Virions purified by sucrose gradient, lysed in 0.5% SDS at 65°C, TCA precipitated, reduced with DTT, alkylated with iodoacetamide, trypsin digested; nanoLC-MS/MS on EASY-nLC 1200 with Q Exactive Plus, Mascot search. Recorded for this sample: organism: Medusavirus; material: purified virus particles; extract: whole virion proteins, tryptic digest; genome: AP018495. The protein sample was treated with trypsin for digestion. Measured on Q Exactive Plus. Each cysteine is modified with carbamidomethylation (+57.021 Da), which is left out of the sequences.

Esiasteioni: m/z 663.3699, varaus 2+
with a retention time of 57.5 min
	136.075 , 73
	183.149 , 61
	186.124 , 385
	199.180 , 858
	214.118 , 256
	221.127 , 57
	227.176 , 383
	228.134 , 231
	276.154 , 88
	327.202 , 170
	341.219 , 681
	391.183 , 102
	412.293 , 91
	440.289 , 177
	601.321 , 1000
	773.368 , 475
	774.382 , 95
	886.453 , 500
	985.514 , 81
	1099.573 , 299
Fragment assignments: y5 (601.321) | a2 (199.180) | b3 (341.219) | y8 (886.453) | y7 (773.368) | internal NV-CO (186.124) | b2 (227.176) | y10 (1099.573) | internal NV (214.118) | internal IN (228.134) | b4 (440.289) | internal INV (327.202) | y3 (391.183) | a4 (412.293) | y2 (276.154) | y9 (985.514)
Leading candidate: IINVIGDPIDEK
Match probability: 99%
Mass error: +1.1 ppm | Explained intensity: 95% | Bonds covered: 7 of 11 | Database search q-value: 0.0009 | Order not shown by the fragments: G6-D7, P8-I9, E11-K12